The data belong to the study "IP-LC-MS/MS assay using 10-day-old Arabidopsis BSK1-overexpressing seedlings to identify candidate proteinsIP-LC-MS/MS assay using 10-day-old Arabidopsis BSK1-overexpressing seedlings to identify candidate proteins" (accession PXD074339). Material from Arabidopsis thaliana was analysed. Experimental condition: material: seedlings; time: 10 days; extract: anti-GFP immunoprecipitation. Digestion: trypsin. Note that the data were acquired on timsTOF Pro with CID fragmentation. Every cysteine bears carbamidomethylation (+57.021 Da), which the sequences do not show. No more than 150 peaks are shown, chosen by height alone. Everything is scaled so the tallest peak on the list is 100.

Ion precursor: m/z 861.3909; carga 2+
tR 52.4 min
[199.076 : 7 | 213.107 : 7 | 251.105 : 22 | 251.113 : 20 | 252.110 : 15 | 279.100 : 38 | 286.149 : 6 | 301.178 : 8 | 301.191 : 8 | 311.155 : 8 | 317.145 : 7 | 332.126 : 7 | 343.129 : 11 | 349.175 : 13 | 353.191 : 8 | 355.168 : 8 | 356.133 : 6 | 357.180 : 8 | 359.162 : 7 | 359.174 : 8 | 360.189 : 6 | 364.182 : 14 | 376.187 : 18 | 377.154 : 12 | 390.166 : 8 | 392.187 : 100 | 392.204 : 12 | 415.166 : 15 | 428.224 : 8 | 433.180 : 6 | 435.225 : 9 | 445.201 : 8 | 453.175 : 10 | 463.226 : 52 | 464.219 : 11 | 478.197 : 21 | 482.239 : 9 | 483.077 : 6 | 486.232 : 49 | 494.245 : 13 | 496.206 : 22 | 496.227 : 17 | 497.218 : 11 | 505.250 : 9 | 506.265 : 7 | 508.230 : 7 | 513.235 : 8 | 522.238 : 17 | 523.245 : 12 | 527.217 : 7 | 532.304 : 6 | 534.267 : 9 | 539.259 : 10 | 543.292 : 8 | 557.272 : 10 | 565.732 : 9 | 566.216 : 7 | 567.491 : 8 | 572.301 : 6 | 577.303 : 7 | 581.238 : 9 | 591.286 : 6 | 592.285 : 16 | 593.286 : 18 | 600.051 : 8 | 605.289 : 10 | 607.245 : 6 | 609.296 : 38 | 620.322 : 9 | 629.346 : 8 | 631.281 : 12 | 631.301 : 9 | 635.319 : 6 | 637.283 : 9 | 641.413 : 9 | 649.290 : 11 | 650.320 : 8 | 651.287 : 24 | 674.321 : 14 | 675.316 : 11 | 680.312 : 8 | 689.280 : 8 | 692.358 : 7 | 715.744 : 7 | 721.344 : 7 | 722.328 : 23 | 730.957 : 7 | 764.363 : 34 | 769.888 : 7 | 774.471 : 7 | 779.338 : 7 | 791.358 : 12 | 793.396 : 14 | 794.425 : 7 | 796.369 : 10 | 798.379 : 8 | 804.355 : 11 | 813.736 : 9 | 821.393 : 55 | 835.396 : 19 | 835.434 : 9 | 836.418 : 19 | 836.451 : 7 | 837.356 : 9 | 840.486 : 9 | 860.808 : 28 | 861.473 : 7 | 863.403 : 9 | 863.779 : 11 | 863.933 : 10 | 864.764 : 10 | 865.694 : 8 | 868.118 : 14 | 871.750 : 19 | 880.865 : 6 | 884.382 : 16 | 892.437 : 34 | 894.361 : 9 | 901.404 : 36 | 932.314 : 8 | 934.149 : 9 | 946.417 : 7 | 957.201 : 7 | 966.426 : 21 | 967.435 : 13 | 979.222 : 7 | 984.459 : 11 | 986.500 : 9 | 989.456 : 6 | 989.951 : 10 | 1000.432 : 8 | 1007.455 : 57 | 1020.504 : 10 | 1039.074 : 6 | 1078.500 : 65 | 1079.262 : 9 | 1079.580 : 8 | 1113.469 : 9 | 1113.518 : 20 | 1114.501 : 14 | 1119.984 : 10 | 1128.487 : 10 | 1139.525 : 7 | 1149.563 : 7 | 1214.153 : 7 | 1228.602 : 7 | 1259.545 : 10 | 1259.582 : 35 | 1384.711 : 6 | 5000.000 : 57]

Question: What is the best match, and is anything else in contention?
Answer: DYIAPNFYEIQDAY
Chance of being right: 99%

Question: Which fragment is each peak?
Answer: 251.105 a(2), 279.100 b(2), 357.180 internal-IQD, 359.174 internal-PNF, 392.187 b(3), 435.225 a(4), 463.226 b(4), 478.197 y(4)-H2O, 496.206 y(4), 522.238 internal-PNFY, 523.245 internal-PNFY isotope, 591.286 y(5)-H2O, 609.296 y(5), 651.287 internal-PNFYE, 674.321 b(6), 793.396 a(7), 804.355 b(7)-NH3, 821.393 b(7), 884.382 y(7)-NH3, 901.404 y(7), 984.459 b(8), 1259.582 y(10)

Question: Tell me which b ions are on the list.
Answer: b2, b3, b4, b6, b7 and b8.